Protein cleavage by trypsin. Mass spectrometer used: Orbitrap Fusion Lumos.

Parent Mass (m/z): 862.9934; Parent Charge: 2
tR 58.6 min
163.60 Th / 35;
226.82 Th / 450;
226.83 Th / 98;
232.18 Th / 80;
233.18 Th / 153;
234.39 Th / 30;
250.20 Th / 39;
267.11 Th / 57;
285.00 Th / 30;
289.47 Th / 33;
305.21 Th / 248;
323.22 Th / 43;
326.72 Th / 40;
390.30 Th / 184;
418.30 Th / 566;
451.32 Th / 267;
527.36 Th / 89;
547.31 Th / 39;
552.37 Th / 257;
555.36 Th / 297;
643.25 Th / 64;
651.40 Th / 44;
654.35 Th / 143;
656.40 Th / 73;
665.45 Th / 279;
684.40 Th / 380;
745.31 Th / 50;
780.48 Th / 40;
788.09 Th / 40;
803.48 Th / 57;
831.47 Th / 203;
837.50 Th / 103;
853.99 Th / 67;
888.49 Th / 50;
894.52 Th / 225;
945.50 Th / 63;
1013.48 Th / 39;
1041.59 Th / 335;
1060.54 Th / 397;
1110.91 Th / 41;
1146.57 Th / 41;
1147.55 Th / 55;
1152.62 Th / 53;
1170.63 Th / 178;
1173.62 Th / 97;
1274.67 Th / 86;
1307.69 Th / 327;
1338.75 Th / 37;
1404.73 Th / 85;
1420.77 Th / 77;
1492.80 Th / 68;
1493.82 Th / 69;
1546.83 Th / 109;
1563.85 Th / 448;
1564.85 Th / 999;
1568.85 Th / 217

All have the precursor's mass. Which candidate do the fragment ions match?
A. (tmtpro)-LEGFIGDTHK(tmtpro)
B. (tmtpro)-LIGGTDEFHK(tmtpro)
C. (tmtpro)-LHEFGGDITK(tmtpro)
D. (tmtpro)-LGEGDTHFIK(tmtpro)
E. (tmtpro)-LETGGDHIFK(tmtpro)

Option: C; peptide: (tmtpro)-LHEFGGDITK(tmtpro). Number of matched b and y ions: 5 for A, 5 for B, 19 for C, 5 for D and 5 for E.

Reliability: almost certain
Explained peaks:
b1 418.30
b7 1060.54
b3 684.40
y7 1041.59
y9 1307.69
b2 555.36
y3 665.45
y1 451.32
y2 552.37
intact tag 305.21
y6 894.52
b4 831.47
a1 390.30
y8 1170.63
y9^2+ 654.35
y5 837.50
b8 1173.62
a2 527.36
b9 1274.67
a3 656.40
p-H2O^2+ 853.99
b6 945.50
HE internal 267.11
a4 803.48
y8-H2O 1152.62
b5 888.49
y4 780.48